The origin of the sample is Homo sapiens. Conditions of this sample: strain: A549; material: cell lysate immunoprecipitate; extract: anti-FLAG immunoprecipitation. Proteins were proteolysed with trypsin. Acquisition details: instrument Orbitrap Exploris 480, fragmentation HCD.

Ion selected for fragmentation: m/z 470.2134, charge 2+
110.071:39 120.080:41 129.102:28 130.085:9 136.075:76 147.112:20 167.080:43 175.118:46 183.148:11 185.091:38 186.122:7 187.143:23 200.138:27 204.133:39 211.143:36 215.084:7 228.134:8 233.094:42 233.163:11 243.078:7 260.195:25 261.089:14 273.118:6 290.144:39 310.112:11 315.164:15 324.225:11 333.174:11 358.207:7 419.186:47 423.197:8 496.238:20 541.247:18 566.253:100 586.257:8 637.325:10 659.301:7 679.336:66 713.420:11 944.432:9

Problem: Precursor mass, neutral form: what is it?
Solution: (m/z − 1.00728) × 2 = 938.412 Da.

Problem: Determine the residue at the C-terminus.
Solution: Arginine, i.e. R.

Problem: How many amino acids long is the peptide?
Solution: The peptide is 7 residues long.

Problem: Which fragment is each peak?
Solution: 175.12 y1 +R, 290.14 y2 +D, 419.19 y3 +E, 566.25 y4 +F, 679.34 y5 +L, 261.09 b2 +EM, 273.12 y2-17, 243.08 b2-18, 233.09 a2, 120.08 Imm-F

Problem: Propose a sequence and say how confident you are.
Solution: EMLFEDR
Confidence: 99%
Probably mixed in: LTIHGDLYYEGK, 3+, precursor 470.24. Ions: 147.11 y1, 204.13 y2, 333.17 y3, 496.24 y4, 637.33 b6, 659.30 y5, 944.43 y8